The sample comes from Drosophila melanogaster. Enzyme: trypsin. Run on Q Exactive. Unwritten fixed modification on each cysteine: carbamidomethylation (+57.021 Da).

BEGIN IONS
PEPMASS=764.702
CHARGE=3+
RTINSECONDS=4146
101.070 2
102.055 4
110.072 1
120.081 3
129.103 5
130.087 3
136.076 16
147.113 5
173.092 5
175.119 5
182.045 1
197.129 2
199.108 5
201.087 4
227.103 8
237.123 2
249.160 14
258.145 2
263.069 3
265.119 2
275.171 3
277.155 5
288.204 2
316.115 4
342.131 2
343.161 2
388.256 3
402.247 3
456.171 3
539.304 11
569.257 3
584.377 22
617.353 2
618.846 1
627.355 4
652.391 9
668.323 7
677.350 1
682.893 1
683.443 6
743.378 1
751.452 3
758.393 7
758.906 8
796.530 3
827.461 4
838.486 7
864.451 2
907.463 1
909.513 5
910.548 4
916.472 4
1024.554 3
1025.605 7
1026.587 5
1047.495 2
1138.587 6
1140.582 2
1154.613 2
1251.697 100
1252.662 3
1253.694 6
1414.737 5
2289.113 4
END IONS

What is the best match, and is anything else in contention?
1. AEDM[Oxidation]SNLTYLNDASVLHNLR - 0.99

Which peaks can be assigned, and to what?
102.055 [imm(E)] | 110.072 [imm(H)] | 136.076 [imm(Y)] | 173.092 [a2+] | 175.119 [y1+] | 201.087 [b2+] | 237.123 [TY-CO internal] | 249.160 [YL-CO internal] | 258.145 [ASV internal] | 263.069 [DM[Oxidation] internal] | 265.119 [TY internal] | 277.155 [YL internal] | 288.204 [y2+] | 316.115 [b3+] | 343.161 [LND internal] | 402.247 [y3+] | 539.304 [y4+] | 652.391 [y5+] | 751.452 [y6+] | 758.393 [y13++] | 838.486 [y7+] | 909.513 [y8+] | 1024.554 [y9+] | 1138.587 [y10+] | 1251.697 [y11+] | 1414.737 [y12+]

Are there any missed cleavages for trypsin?
None were missed.

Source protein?
RH59876p (Mhc-RB, B8A423), residues 88 to 107 (not unique: other genes encoding it, 2).

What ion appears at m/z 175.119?
The signal at m/z 175.119 is annotated y1+: the last residue (R), charge 1+.